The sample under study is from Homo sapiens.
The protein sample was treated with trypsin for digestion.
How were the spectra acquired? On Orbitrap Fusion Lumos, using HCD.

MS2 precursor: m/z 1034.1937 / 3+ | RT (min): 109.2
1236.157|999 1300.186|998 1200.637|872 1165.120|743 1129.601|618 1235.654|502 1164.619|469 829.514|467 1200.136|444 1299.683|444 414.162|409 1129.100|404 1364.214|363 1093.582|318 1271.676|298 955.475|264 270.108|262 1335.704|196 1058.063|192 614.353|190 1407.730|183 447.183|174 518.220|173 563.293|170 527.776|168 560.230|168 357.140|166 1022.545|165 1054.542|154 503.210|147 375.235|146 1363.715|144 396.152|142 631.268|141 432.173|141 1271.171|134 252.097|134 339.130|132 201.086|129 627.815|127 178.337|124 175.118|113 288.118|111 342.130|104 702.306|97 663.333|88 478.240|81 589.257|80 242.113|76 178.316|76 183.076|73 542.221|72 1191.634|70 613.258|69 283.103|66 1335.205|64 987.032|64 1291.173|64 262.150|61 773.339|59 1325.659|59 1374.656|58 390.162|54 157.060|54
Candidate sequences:
  (ac)-ASSSGAGAAAAAAAANLNAVRETMDVLLEISR	firm, 99%
Elemental formula: C128H218N40O47S | Error: -0.8 ppm | Explained intensity: 80% | Backbone bonds with an ion: 18 of 31 | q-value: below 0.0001 | From protein: Mitotic-spindle organizing protein 1 (MZT1, Q08AG7) | Protein positions: 2-33 | Taxon: Homo sapiens | Residues whose order the peaks leave open: A1-S2, N16-D25, V26-E29
Fragment assignments: {"175.118": "y1", "262.150": "y2", "375.235": "y3", "829.514": "y7", "987.032": "y17(2+)", "1022.545": "y18(2+)", "1058.063": "y19(2+)", "1093.582": "y20(2+)", "1129.100": "y21(2+)", "1164.619": "y22(2+)", "1200.136": "y23(2+)", "1235.654": "y24(2+)", "1271.171": "y25(2+)", "1299.683": "y26(2+)", "1335.205": "y27(2+)", "1363.715": "y28(2+)", "201.086": "b2", "288.118": "b3", "432.173": "b5", "503.210": "b6", "560.230": "b7", "631.268": "b8", "702.306": "b9", "773.339": "b10", "1191.634": "y23-17(2+)", "1291.173": "y26-17(2+)", "183.076": "b2-18", "270.108": "b3-18", "357.140": "b4-18", "414.162": "b5-18", "542.221": "b7-18", "613.258": "b8-18", "1129.601": "y21(2+)+i", "1165.120": "y22(2+)+i", "1200.637": "y23(2+)+i", "1236.157": "y24(2+)+i", "1271.676": "y25(2+)+i", "1300.186": "y26(2+)+i", "1335.704": "y27(2+)+i", "1364.214": "y28(2+)+i"}